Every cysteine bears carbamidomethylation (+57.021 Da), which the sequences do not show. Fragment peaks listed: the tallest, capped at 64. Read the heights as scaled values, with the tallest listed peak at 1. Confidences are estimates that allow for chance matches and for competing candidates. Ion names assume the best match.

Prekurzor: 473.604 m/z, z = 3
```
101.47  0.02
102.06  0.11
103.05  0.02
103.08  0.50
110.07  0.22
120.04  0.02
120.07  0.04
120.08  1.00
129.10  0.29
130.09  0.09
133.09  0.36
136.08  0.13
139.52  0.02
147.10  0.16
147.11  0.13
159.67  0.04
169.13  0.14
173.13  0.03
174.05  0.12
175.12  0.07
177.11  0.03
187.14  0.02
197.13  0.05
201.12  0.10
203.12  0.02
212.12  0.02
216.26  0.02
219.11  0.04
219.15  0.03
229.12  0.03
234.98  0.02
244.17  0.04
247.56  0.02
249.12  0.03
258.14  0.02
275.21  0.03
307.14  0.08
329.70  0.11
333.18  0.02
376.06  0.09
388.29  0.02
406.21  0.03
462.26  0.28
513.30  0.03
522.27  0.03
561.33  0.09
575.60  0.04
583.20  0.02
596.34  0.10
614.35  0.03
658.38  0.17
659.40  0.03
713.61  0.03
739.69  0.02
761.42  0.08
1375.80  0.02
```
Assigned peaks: 175.12 -> y1 +R | 462.26 -> y4 +SIS | 561.33 -> y5 +V | 658.38 -> y6 +P | 329.70 -> y6^2+ | 513.30 -> b5 | 614.35 -> b6 +T | 761.42 -> b7 +F | 596.34 -> b6-H2O | 120.08 -> F immonium
Hits: {"KGDVLTFPVSISR": 0.99}
Modified residues: none
Elemental formula: C64H107N17O19
Theoretical neutral mass: 1417.7929 Da
Backbone bonds with an ion: 6 of 12
Protein match: Transmembrane protein 132D (TMEM132D, Q14C87)
Residues: 301-313
Taxon: Homo sapiens
Precursor neutral mass: 1417.790 Da
Order not shown by the fragments: K1-L5, S10-S12

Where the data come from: Biological source: Homo sapiens. The sample: material: cerebrospinal fluid. The peptides result from digestion with trypsin. MS used: Q Exactive. The software merged each recognised isotope cluster into one peak at charge 1.